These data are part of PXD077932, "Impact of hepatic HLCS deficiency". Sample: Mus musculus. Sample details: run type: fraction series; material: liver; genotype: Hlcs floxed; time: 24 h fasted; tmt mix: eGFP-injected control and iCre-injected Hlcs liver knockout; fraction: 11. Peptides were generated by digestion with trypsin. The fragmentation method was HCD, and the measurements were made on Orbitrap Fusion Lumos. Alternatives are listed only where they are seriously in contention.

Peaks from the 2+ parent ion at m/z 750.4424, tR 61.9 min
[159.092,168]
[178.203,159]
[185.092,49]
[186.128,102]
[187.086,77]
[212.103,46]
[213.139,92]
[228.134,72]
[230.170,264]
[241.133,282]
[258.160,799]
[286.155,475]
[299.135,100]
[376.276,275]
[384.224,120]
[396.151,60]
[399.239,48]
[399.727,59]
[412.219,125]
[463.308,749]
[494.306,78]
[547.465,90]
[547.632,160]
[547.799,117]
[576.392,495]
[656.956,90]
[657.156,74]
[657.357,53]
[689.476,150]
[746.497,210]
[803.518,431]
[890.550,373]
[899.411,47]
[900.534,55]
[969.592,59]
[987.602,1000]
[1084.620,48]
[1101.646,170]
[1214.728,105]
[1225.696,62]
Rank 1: WVINPSGGLISK[+229.1629]
Posterior probability: 0.99
Not ruled out: none close
Modified residues: a TMT 6/10/11-plex tag on K12
Chemical formula: C67[13C]4H115N16[15N]O18
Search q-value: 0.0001
Measured neutral mass: 1498.870 Da
Residues whose order the peaks leave open: W1-V2
Peak assignments: y8 (987.602), a2 (258.160), y2 (463.308), y3 (576.392), b2 (286.155), y6 (803.518), y7 (890.550), y1 (376.276), tag ion (230.170), y5 (746.497), y9 (1101.646), immonium W (159.092), y4 (689.476), INPS internal (412.219), y10 (1214.728), NPS internal (299.135), y8^2 (494.306), IN internal (228.134), y8-18 (969.592), PS internal (185.092), b3 (399.239), y9-17 (1084.620), NP internal (212.103)